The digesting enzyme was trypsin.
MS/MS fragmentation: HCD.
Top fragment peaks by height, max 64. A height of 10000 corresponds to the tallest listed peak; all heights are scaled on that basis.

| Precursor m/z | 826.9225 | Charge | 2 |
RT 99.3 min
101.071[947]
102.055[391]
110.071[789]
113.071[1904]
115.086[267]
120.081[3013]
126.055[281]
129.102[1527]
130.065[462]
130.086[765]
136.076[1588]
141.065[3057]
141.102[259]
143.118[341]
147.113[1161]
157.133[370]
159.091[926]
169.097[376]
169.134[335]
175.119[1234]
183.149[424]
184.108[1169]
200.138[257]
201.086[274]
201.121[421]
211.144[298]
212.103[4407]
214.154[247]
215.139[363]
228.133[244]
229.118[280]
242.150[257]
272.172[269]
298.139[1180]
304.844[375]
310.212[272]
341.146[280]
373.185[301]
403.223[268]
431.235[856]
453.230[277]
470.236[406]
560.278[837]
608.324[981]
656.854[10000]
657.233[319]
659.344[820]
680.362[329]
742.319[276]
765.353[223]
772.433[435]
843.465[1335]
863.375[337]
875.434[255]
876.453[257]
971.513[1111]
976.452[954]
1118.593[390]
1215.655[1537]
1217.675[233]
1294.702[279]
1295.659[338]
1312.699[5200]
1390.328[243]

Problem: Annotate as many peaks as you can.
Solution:
  175.12 y_1
  431.24 y_5
  560.28 y_6
  659.34 y_7
  772.43 y_8
  843.47 y_9
  1118.59 y_11
  1215.66 y_12
  608.32 y_12++
  1312.70 y_13
  656.85 y_13++
  141.07 b_1
  212.10 b_2
  341.15 b_3
  1294.70 y_13-H2O
  113.07 a_1
  184.11 a_2
  201.09 internal-AE
  201.12 internal-VE-CO
  229.12 internal-VE
  298.14 internal-AEP
  373.19 internal-PFQ
  470.24 internal-PPFQ
  101.07 imm Q
  102.06 imm E
  120.08 imm F

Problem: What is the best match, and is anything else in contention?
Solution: (carb)-PAEPPFQALVEAAGGR
Conf.: confident, 99%
Runners-up: none found

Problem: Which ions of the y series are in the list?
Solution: y1, y5, y6, y7, y8, y9, y11, y12 and y13.

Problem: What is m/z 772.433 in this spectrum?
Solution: Ion: y_8. m/z: 772.433. Corresponds to the last 8 residues (LVEAAGGR), charge 1+.

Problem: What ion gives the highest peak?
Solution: Assignment for m/z 656.854: y_13++, i.e. the last 13 residues (PPFQALVEAAGGR), charge 2+.

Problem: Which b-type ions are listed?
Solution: b1, b2 and b3.